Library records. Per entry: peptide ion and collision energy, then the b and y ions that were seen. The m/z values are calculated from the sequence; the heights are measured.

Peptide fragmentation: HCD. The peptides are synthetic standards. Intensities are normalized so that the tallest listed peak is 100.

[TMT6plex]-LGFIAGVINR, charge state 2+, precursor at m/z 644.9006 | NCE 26
175.119 -> 63 [y1]
343.254 -> 100 [b1]
400.276 -> 16 [b2]
547.344 -> 24 [b3]
558.336 -> 10 [y5]
629.373 -> 22 [y6]
660.428 -> 22 [b4]
731.465 -> 16 [b5]
742.457 -> 15 [y7]
788.487 -> 16 [b6]
887.555 -> 52 [b7]
946.547 -> 68 [y9]
1000.639 -> 18 [b8]
1114.682 -> 29 [b9]

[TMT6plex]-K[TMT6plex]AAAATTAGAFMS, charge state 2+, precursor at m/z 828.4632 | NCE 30
237.090 -> 6 [y2]
384.159 -> 2 [y3]
486.816 -> 6 [b6²⁺]
537.340 -> 13 [b7²⁺]
572.858 -> 17 [b8²⁺]
587.428 -> 2 [b1]
601.369 -> 66 [b9²⁺]
636.887 -> 100 [b10²⁺]
710.422 -> 41 [b11²⁺]
729.502 -> 2 [b3]
775.942 -> 9 [b12²⁺]
800.539 -> 2 [b4]
871.577 -> 3 [b5]
972.624 -> 3 [b6]
1073.672 -> 2 [b7]
1144.709 -> 2 [b8]
1201.730 -> 3 [b9]
1272.768 -> 6 [b10]
1419.836 -> 1 [b11]

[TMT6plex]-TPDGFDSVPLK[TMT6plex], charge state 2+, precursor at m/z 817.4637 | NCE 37
331.218 -> 37 [b1]
376.276 -> 33 [y1]
489.360 -> 5 [y2]
543.298 -> 26 [b3]
586.413 -> 100 [y3]
600.319 -> 4 [b4]
685.481 -> 6 [y4]
747.387 -> 3 [b5]
772.513 -> 14 [y5]
862.414 -> 22 [b6]
887.540 -> 3 [y6]
949.446 -> 17 [b7]
1034.608 -> 1 [y7]
1048.515 -> 10 [b8]
1091.630 -> 8 [y8]
1145.568 -> 1 [b9]
1206.657 -> 1 [y9]
1258.652 -> 1 [b10]
1303.710 -> 8 [y10]

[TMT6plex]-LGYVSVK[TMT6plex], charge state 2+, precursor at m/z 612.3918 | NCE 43
343.254 -> 54 [b1]
376.276 -> 78 [y1]
400.276 -> 89 [b2]
475.344 -> 28 [y2]
562.376 -> 55 [y3]
563.339 -> 100 [b3]
661.445 -> 19 [y4]
662.407 -> 34 [b4]
749.440 -> 35 [b5]
824.508 -> 6 [y5]
848.508 -> 4 [b6]
881.529 -> 15 [y6]

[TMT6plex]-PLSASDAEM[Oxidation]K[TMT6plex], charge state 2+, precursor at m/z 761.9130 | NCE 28
376.276 -> 33 [y1]
440.307 -> 50 [b2]
523.311 -> 33 [y2]
527.339 -> 33 [b3]
598.376 -> 33 [b4]
723.391 -> 67 [y4]
800.435 -> 100 [b6]
925.450 -> 17 [y6]
1000.515 -> 33 [b8]
1083.519 -> 17 [y8]

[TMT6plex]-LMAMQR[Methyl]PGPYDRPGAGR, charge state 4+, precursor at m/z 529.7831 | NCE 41
175.119 -> 45 [y1]
229.130 -> 24 [y5²⁺]
232.140 -> 4 [y2]
303.178 -> 4 [y3]
307.180 -> 61 [y6²⁺]
330.170 -> 2 [y9³⁺]
343.254 -> 31 [b1]
360.199 -> 31 [y4]
381.528 -> 7 [y11³⁺]
457.252 -> 100 [y5]
474.295 -> 28 [b2]
487.777 -> 13 [b6²⁺]
494.752 -> 22 [y9²⁺]
523.262 -> 33 [y10²⁺]
545.332 -> 68 [b3]
548.279 -> 4 [y15³⁺]
553.960 -> 13 [b12³⁺]
564.815 -> 46 [b8²⁺]
571.789 -> 87 [y11²⁺]
586.311 -> 4 [b13³⁺]
591.959 -> 22 [y16³⁺]
613.341 -> 15 [b9²⁺]
613.353 -> 9 [y6]
628.997 -> 4 [b15³⁺]
648.004 -> 7 [b16³⁺]
676.372 -> 32 [b4]
694.873 -> 5 [b10²⁺]
752.386 -> 32 [b11²⁺]
804.431 -> 14 [b5]

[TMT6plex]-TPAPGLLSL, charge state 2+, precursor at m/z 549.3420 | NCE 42
132.102 -> 17 [y1]
219.134 -> 31 [y2]
331.218 -> 43 [b1]
332.218 -> 4 [y3]
428.271 -> 2 [b2]
499.308 -> 56 [b3]
596.361 -> 2 [b4]
653.382 -> 100 [b5]
766.466 -> 44 [b6]
767.466 -> 13 [y8]
879.550 -> 2 [b7]

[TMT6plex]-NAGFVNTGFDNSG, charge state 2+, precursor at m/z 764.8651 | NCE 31
163.071 -> 9 [y2]
277.114 -> 7 [y3]
344.213 -> 13 [b1]
392.141 -> 4 [y4]
415.250 -> 12 [b2]
472.272 -> 17 [b3]
596.231 -> 4 [y6]
619.340 -> 83 [b4]
718.409 -> 100 [b5]
832.451 -> 74 [b6]
933.499 -> 30 [b7]
990.521 -> 46 [b8]
1137.589 -> 22 [b9]
1252.616 -> 28 [b10]

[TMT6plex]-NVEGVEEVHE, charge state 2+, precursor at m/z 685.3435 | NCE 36
148.060 -> 1 [y1]
285.119 -> 100 [y2]
344.213 -> 11 [b1]
384.188 -> 12 [y3]
443.282 -> 12 [b2]
513.230 -> 3 [y4]
572.324 -> 16 [b3]
611.817 -> 11 [b9²⁺]
629.346 -> 21 [b4]
642.273 -> 2 [y5]
728.414 -> 29 [b5]
798.363 -> 1 [y7]
857.457 -> 30 [b6]
986.499 -> 69 [b7]
1085.568 -> 29 [b8]

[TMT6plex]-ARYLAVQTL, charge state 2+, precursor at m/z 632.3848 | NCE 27
132.102 -> 5 [y1]
233.150 -> 30 [y2]
301.207 -> 1 [b1]
361.208 -> 10 [y3]
367.232 -> 3 [b4²⁺]
402.750 -> 5 [b5²⁺]
452.284 -> 12 [b6²⁺]
457.308 -> 2 [b2]
460.277 -> 2 [y4]
516.314 -> 95 [b7²⁺]
566.837 -> 100 [b8²⁺]
804.493 -> 5 [b5]
903.561 -> 13 [b6]
1031.620 -> 15 [b7]
1132.668 -> 1 [b8]

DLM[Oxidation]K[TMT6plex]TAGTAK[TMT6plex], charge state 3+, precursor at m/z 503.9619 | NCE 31
229.118 -> 11 [b2]
367.209 -> 18 [b4²⁺]
376.154 -> 7 [b3]
376.276 -> 30 [y1]
417.733 -> 7 [b5²⁺]
447.313 -> 20 [y2]
453.252 -> 5 [b6²⁺]
481.763 -> 3 [b7²⁺]
548.361 -> 13 [y3]
567.866 -> 11 [y7²⁺]
605.382 -> 100 [y4]
641.384 -> 8 [y8²⁺]
676.419 -> 26 [y5]
733.412 -> 28 [b4]
777.467 -> 10 [y6]